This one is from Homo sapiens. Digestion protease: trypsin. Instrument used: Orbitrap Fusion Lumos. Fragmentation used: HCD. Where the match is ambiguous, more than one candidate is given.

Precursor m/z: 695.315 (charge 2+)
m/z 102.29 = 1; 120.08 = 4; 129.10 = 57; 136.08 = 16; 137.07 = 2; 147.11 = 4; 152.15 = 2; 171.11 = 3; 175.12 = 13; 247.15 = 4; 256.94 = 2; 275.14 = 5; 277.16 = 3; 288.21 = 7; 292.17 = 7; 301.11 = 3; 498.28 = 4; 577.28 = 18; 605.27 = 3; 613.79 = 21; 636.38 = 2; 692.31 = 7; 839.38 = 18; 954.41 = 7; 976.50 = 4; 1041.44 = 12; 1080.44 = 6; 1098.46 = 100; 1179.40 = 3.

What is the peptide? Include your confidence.
1) YKGSDFDC(+57.02)ELR 0.99

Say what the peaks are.
175.12 y1 | 288.21 y2 | 577.28 y4 | 692.31 y5 | 839.38 y6 | 954.41 y7 | 1041.44 y8 | 1098.46 y9 | 613.79 y10^2 | 292.17 b2 | 1080.44 y9-H2O | 605.27 y10-NH3^2 | 275.14 b2-NH3 | 120.08 imm F | 136.08 imm Y

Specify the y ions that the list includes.
y1, y2, y4, y5, y6, y7, y8, y9 and y10.